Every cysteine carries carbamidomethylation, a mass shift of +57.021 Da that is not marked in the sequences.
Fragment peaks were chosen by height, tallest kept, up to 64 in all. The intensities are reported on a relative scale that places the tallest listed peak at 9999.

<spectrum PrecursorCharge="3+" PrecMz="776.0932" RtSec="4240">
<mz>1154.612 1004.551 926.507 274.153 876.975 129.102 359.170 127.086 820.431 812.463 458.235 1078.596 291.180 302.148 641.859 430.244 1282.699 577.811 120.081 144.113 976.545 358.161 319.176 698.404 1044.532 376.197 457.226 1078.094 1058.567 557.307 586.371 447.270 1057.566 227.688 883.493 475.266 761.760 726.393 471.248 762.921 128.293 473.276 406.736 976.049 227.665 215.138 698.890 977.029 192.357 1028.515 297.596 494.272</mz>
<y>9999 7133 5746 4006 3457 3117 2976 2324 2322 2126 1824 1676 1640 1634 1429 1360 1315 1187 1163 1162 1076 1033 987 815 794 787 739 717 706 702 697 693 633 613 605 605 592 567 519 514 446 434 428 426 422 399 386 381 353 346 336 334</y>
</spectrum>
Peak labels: 473.276 is y4+, 586.371 is y5+ +L, 812.463 is y7+ +PE, 406.736 is y7++, 883.493 is y8+ +A, 1057.566 is y10+ +SS, 1154.612 is y11+ +P, 577.811 is y11++, 1282.699 is y12+ +K, 641.859 is y12++, 698.404 is y13++ +I, 762.921 is y14++ +E, 820.431 is y15++ +D, 876.975 is y16++ +L, 926.507 is y17++ +V, 976.049 is y18++ +V, 1004.551 is y19++ +G, 1078.094 is y20++ +F, 319.176 is b2+ +K(+43.01)F, 376.197 is b3+ +G, 475.266 is b4+ +V, 302.148 is b2-NH3+, 359.170 is b3-NH3+, 458.235 is b4-NH3+, 557.307 is b5-NH3+, 144.113 is a1+, 291.180 is a2+, 447.270 is a4+, 358.161 is int(LDE), 457.226 is int(VLDE), 471.248 is int(LDEI), 120.081 is F immonium, 1058.567 is y10+ 13C, 1078.596 is y20++ 13C
Suggested sequence: K(+43.01)FGVVLDEIKPSSAPELQAVR (strong, 90%)
PTMs: carbamylation on K1
Elemental formula: C104H172N28O32
Calculated monoisotopic mass: 2325.2692 Da
Matched intensity: 77%
Bond coverage: 15 of 20
Taxon: Homo sapiens
Order not fixed by the main ion series: P15-E16, Q18-R21

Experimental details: The sample analysed here came from Homo sapiens. Cleavage enzyme: trypsin. The fragmentation method was HCD, and the measurements were made on Orbitrap Exploris 480.